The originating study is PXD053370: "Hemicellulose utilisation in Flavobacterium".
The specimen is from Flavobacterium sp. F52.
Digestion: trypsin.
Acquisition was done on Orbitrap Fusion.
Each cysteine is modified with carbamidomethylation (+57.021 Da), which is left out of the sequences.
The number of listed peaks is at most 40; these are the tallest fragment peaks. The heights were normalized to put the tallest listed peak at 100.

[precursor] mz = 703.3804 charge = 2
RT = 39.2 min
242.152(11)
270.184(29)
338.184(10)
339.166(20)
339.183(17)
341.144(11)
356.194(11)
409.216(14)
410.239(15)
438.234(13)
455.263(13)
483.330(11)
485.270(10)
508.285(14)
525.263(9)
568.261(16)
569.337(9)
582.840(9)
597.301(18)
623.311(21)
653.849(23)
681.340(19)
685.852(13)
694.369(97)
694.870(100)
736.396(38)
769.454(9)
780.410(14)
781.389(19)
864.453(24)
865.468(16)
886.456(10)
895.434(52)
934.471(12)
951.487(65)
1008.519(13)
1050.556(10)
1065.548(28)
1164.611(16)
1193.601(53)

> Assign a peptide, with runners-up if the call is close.
1. VLGAGLDVLEYEK 0.99

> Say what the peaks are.
mz,ion
270.184,b3
568.261,y4
597.301,y11++
653.849,y12++
681.340,y5
694.369,parent-H2O++
694.870,parent-NH3++
780.410,y6
895.434,y7
1008.519,y8
1065.548,y9
1193.601,y11

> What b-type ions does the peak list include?
b3.

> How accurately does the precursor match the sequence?
Referenced to the computed m/z of 703.3823, the error is -2.7 ppm.

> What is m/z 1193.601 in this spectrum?
m/z 1193.601: y11, the last 11 residues (GAGLDVLEYEK), charge 1+.